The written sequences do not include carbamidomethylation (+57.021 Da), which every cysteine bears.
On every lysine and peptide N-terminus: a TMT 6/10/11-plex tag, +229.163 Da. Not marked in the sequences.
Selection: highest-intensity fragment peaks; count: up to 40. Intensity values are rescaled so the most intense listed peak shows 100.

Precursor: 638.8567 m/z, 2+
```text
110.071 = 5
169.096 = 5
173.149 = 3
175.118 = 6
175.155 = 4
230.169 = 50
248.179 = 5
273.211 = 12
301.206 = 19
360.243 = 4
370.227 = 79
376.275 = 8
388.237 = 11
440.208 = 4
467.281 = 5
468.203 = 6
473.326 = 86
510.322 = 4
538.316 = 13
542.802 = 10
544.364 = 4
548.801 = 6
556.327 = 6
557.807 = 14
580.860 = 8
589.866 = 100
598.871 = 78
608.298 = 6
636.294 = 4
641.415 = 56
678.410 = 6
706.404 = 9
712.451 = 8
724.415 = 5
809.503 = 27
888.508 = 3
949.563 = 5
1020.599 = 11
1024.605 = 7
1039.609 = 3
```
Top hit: AS[Phospho]PAPAPK - high, 90%
Molecular formula: C49[13C]8H96N11[15N]2O17P
Theoretical neutral mass: 1275.6994 Da
Error: -0.4 ppm
Share of listed intensity explained: 71%
Backbone bonds with an ion: 7 of 7
Observed mass: 1275.699 Da
Order not shown by the fragments: none
Peak assignments: PA internal at 169.096, whole tag at 230.169, a1 at 273.211, b1 at 301.206, b2-H3PO4 at 370.227, y1 at 376.275, a2 at 440.208, b3-H3PO4 at 467.281, b2 at 468.203, y2 at 473.326, b4-H3PO4 at 538.316, y3 at 544.364, precursor-H3PO4^2 at 589.866, a4 at 608.298, b4 at 636.294, y4 at 641.415, b6-H3PO4 at 706.404, y5 at 712.451, y6 at 809.503

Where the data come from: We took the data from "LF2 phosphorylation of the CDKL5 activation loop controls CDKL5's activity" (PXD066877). Species: Chlamydomonas reinhardtii. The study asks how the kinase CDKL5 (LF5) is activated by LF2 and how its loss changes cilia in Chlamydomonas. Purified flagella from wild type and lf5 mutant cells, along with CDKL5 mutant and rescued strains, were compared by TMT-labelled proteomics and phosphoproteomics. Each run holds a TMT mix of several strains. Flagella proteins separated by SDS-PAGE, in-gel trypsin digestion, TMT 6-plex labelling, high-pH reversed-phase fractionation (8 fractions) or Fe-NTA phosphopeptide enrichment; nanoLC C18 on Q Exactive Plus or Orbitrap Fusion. Sample conditions: method: TMT 6-plex, Q Exactive Plus. Digestion enzyme: trypsin. Which fragmentation method? HCD.